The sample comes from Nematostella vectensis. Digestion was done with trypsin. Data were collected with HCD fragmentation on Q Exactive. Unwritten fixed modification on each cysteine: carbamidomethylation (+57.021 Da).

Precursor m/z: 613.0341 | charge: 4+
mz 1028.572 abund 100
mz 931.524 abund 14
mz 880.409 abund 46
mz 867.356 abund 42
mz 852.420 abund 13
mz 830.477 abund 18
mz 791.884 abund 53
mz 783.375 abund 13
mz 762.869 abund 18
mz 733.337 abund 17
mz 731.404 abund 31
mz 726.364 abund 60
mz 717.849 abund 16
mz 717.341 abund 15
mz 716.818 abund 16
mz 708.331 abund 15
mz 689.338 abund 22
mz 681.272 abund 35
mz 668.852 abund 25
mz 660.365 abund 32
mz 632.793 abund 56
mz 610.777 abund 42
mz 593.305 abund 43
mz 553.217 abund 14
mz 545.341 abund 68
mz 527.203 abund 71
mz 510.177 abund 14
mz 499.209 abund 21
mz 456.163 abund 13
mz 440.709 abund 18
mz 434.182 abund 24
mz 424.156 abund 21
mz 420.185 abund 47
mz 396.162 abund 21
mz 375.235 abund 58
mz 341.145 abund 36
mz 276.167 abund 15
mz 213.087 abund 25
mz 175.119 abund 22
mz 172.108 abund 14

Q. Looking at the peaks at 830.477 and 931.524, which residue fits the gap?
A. The two peaks differ by 101.047; this matches threonine (T), residue mass 101.048.

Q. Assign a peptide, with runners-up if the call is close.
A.
1. CGTHAPGWMDGNHPTVADGIVTR: 99%

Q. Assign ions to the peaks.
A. 175.119 is y1, 276.167 is y2, 375.235 is y3, 545.341 is y5, 660.365 is y6, 731.404 is y7, 830.477 is y8, 931.524 is y9, 1028.572 is y10, 668.852 is y13^2+, 726.364 is y14^2+, 791.884 is y15^2+, 456.163 is b4, 527.203 is b5, 681.272 is b7, 341.145 is b7^2+, 867.356 is b8, 434.182 is b8^2+, 717.849 is y14-NH3^2+, 783.375 is y15-NH3^2+, 499.209 is a5, 424.156 is int DGNH

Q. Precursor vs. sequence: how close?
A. Since the calculated m/z is 613.0339, the error works out to +0.4 ppm.

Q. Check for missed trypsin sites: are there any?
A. Zero missed sites.

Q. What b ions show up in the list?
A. b4, b5, b7 and b8.